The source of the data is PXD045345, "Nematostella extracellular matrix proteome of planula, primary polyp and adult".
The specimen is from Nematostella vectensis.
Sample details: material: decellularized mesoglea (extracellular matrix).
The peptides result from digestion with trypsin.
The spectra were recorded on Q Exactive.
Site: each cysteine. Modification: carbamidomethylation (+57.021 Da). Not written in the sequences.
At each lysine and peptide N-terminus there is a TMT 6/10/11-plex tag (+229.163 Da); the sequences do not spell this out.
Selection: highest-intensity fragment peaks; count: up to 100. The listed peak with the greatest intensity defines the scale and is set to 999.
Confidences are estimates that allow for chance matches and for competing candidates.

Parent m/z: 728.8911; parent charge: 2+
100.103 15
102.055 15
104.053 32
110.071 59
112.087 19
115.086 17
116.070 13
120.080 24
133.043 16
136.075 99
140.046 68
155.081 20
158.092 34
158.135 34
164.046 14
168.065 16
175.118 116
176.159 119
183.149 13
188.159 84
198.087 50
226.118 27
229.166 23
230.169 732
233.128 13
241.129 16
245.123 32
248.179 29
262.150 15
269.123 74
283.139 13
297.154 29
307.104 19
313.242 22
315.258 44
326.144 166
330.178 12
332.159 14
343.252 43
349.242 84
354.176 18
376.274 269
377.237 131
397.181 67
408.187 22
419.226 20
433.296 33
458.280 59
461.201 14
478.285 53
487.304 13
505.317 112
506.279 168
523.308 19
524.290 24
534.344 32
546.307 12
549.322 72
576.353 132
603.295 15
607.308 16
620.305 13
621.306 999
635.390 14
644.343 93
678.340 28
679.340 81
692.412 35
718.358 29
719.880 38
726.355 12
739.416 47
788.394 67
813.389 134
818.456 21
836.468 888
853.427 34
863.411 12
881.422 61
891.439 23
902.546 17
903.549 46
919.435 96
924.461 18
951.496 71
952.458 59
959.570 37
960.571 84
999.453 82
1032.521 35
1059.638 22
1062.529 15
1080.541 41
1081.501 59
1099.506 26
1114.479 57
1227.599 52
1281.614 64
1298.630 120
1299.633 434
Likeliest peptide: FEDPYAEK 0.99
Mods: only the fixed ones
Elemental formula: C62[13C]8H103N11[15N]2O20
Theoretical neutral mass: 1455.7651 Da
Cleavages seen: 7 of 7
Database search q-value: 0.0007
Protein match: Beta-sarcoglycan (NEMVEDRAFT_v1g242600, A7S3G6)
Taxon: Nematostella vectensis
Precursor neutral mass: 1455.768 Da
Order not shown by the fragments: none
Peak identities:
immonium E 102.06
immonium F 120.08
immonium Y 136.08
tag ion 230.17
internal PYA 332.16
a1 349.24
y1 376.27
b1 377.24
internal PYAE 461.20
a2 478.29
y2-H2O 487.30
y2 505.32
b2 506.28
y3 576.35
b3-H2O 603.30
b3 621.31
b4 718.36
prec-H2O++ 719.88
y4 739.42
y5-H2O 818.46
y5 836.47
a5 853.43
b5-H2O 863.41
b5 881.42
a6 924.46
y6 951.50
b6 952.46
y7-H2O 1062.53
y7 1080.54
b7 1081.50